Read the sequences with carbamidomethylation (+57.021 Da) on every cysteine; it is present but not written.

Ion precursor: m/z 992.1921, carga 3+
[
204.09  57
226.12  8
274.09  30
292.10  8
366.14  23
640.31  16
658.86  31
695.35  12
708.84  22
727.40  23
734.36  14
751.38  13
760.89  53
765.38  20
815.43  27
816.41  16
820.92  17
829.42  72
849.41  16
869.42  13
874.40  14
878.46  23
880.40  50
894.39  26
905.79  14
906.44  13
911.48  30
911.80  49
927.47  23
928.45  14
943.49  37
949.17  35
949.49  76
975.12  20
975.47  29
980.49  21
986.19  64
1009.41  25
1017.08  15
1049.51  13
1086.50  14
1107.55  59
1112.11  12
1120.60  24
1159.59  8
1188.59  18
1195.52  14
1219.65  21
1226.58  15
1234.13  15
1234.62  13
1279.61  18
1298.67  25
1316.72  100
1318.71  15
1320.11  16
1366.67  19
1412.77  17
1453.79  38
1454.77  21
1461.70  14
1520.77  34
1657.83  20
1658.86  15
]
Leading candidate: KIHENEKRLEAGDHPVELLARDFEK picked at isotope +1 0.90
Monoisotopic mass: 2972.5468 Da
Intensity explained: 38%
Cleavages seen: 8 of 24
Source protein: SPARC (SPARC, P09486)
Position in protein: 198-222
Protein's organism: Homo sapiens
Measured neutral mass: 2973.554 Da (M+1 peak)
Residues the ladder does not order: K1-I2, H3-E6, K7-D13, E17-L18, A20-K25
Marked peaks: 658.86 y(11)(2+), 727.40 y(12)(2+), 734.36 b(6)-17, 751.38 b(6), 760.89 b(13)(2+), 765.38 y(6), 820.92 b(14)-17(2+), 829.42 b(14)(2+), 869.42 b(15)-17(2+), 878.46 y(7), 927.47 b(16)(2+), 986.19 parent-17(3+), 1112.11 y(19)(2+), 1120.60 y(9), 1219.65 y(10), 1316.72 y(11), 1366.67 y(23)(2+), 1453.79 y(12), 1520.77 b(13), 1657.83 b(14)

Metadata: The sample analysed here came from Homo sapiens. Conditioned medium fractionated with 30 kDa and 3 kDa spin filters; cell lysate short SDS-PAGE and in-gel digestion; nanoUPLC C18 reversed phase coupled to a Q Exactive Plus, positive mode, top-12 HCD, label-free. Experimental condition: strain: primary adipose-derived stem cells; medium: StemPro E8 serum- and albumin-free medium; time: 24 h preconditioning; method: nanoUPLC C18 reversed phase, Q Exactive Plus, positive mode, label-free. Protease: trypsin. The fragmentation method was HCD.